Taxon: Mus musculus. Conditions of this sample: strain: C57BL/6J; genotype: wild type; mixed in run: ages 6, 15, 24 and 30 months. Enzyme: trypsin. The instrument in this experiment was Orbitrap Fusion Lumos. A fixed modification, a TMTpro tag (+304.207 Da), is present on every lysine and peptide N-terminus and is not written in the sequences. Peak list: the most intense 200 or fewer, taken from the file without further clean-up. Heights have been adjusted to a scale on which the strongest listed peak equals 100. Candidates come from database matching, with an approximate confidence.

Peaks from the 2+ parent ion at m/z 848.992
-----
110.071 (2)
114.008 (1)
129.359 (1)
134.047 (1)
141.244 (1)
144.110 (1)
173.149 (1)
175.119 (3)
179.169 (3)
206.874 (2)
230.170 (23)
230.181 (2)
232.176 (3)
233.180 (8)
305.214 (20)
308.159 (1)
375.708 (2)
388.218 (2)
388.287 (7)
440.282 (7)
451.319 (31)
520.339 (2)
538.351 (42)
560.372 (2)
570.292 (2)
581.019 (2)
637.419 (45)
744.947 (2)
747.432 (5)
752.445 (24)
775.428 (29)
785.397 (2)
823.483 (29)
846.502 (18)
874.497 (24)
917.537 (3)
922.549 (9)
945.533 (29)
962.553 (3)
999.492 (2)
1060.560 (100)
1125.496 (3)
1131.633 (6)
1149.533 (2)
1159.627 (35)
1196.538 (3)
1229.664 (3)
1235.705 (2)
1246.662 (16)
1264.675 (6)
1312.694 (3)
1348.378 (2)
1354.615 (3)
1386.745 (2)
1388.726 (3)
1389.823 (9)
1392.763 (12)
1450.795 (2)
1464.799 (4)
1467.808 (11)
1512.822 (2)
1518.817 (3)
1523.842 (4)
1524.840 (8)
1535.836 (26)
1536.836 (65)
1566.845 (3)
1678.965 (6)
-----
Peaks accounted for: 451.319 is y1, 538.351 is y2, 637.419 is y3, 752.445 is y4, 823.483 is y5, 922.549 is y6, 775.428 is b4, 874.497 is b5, 945.533 is b6, 1060.560 is b7, 1159.627 is b8, 1246.662 is b9, 520.339 is y2-H2O, 747.432 is a4, 846.502 is a5, 917.537 is a6, 1131.633 is a8, 305.214 is whole tag
Candidate: Q[-17.0265]PVYVADVSK (prob. 0.70)